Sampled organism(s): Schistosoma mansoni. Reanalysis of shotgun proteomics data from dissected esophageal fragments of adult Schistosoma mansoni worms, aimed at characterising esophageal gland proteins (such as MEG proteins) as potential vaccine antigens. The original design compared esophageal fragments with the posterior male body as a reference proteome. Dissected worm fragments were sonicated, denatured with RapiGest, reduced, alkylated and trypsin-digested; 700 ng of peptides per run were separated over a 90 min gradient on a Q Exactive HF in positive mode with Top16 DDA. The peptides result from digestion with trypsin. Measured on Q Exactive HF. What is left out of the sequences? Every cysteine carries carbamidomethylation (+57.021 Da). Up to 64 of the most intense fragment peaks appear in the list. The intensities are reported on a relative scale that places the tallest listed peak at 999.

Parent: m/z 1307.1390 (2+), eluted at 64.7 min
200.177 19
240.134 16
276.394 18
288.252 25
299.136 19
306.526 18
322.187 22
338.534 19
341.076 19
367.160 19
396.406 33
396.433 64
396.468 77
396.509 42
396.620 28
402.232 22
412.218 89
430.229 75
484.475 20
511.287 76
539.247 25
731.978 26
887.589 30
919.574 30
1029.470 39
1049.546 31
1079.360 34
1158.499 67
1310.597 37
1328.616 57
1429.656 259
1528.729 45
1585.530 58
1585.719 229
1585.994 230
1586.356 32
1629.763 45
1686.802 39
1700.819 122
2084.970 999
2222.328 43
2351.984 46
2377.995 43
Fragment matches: y2 +FR (322.19), y8 (1029.47), y9 +E (1158.50), y11 +GI (1328.62), y12 +T (1429.66), y13 +V (1528.73), y14 +T (1629.76), y15 +A (1700.82), y19 (2084.97), b5 (430.23), y11-H2O (1310.60), b4-H2O (299.14), b5-H2O (412.22), b6-H2O (511.29), a5 (402.23)
First choice: ATGSLVPGTEATVTGIEEGQTYEFR
P(correct): 90%
Intensity explained: 60% | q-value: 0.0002 | Residues whose order the peaks leave open: A1-L5, P7-E10, G15-I16, E18-E23, F24-R25